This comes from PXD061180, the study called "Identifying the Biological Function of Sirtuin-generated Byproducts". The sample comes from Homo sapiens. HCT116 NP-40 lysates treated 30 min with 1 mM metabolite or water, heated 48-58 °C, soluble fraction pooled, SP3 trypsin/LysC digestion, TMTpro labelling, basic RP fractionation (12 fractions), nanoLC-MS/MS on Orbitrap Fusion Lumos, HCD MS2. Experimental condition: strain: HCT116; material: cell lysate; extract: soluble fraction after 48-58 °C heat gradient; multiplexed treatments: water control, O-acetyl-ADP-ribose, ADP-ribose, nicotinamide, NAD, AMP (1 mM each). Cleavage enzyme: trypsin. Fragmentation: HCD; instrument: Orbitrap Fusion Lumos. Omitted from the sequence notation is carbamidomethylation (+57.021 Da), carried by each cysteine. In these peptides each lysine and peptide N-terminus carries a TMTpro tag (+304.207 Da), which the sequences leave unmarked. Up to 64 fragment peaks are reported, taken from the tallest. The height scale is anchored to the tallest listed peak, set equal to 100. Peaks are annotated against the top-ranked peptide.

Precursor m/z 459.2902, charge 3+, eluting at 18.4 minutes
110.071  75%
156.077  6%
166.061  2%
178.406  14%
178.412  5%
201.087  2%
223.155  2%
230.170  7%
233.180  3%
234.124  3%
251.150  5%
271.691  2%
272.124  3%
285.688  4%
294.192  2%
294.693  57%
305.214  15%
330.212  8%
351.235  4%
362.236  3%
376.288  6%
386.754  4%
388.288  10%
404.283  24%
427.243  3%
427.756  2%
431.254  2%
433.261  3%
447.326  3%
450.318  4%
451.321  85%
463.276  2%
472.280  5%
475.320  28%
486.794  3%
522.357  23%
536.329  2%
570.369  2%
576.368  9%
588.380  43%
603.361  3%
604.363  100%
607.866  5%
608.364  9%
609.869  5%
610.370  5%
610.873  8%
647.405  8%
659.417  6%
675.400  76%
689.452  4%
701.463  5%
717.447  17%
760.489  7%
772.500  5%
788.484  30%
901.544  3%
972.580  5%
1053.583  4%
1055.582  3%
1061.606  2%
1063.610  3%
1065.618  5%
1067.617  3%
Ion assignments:
- y1, 451.321
- y2, 588.380
- y2^2+, 294.693
- y3, 701.463
- y3^2+, 351.235
- y4, 772.500
- y4^2+, 386.754
- y5, 901.544
- y6, 972.580
- y6^2+, 486.794
- b1, 404.283
- b2, 475.320
- b3, 604.363
- b4, 675.400
- b5, 788.484
- b6^2+, 463.276
- y2-H2O, 570.369
- a1, 376.288
- a2, 447.326
- a3, 576.368
- a4, 647.405
- a5, 760.489
- int AE, 201.087
- int LH-CO, 223.155
- int LH, 251.150
- int AEA, 272.124
- imm(H), 110.071
- whole tag, 305.214
Best hit: VAEALHK (high)
Chemical formula: C50[13C]14H108N12[15N]4O16; Explained intensity: 75%; Organism: Homo sapiens; Observed mass: 1374.849 Da